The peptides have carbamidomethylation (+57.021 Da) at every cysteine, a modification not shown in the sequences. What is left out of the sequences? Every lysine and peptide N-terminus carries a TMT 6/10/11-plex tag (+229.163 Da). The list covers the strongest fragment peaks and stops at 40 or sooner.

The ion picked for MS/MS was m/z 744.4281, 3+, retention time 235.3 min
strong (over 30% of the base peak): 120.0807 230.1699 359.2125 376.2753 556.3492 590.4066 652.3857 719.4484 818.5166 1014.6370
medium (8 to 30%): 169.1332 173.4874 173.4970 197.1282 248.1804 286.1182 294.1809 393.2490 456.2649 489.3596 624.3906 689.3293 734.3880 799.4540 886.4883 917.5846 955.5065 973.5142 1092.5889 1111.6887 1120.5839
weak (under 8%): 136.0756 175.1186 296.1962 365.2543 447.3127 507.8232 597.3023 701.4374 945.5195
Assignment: EPPVFSSFPPVVETLK
Estimated probability: 0.99
Other contenders: nothing close
Mods: only the fixed ones | Chemical formula: C101[13C]8H169N19[15N]2O28 | Theoretical neutral mass: 2230.2655 Da | Bonds covered: 14 of 15
Marked peaks:
ion	m/z
imm(F)	120.08
PV-CO internal	169.13
PV internal	197.13
cleaved tag	230.17
PPV internal	294.18
PVV internal	296.20
b1	359.21
y1	376.28
PPVV internal	393.25
b2	456.26
y2	489.36
y7(2+)	507.82
y8(2+)	556.35
y3	590.41
a4	624.39
b4	652.39
y4-H2O	701.44
y4	719.45
b5	799.45
y5	818.52
b6	886.49
y6	917.58
a7	945.52
b7-H2O	955.51
b7	973.51
y7	1014.64
a8	1092.59
y8	1111.69
b8	1120.58

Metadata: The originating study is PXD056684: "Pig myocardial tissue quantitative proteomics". The origin of the sample is Sus scrofa domesticus. Sample details: strain: Large White; material: myocardial tissue. The peptides come from proteins digested with trypsin. Data were collected with HCD fragmentation on Orbitrap Fusion.